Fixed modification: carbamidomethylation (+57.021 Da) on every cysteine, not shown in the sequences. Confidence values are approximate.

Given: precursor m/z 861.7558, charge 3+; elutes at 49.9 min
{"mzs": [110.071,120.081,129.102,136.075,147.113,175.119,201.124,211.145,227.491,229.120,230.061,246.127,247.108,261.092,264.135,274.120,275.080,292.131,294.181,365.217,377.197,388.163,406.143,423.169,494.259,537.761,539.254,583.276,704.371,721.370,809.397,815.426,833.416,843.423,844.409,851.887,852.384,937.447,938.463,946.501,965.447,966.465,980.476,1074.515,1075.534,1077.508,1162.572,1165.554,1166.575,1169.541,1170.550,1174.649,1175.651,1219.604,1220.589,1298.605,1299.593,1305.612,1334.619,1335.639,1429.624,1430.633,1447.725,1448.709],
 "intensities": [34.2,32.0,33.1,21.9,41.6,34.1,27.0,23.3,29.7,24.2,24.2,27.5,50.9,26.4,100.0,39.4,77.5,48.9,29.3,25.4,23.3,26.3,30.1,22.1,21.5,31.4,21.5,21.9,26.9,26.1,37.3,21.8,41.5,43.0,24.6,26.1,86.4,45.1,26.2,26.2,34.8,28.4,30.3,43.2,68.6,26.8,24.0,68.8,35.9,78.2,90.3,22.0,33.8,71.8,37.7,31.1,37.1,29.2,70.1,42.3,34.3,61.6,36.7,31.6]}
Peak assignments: 1169.541 (b22++), 1165.554 (y10+), 937.447 (y8-NH3+), 147.113 (y1+), 110.071 (H immonium), 129.102 (y1-H2O+), 120.081 (F immonium), 980.476 (b19-NH3++), 1305.612 (b13+), 201.124 (a2+), 229.120 (b2+), 583.276 (y10++)
Best hit: VEPVGHADTGVENIPNFSLDDMVK, probability 0.60; anything else, probability 0.40
Neutral mass: 2582.246 Da

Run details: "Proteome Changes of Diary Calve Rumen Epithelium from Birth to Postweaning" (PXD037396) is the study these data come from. Sample organism: Bos taurus. Sample conditions: strain: Holstein; material: rumen epithelium. Proteolysis was carried out with trypsin. Spectra were recorded on Q Exactive HF using HCD fragmentation.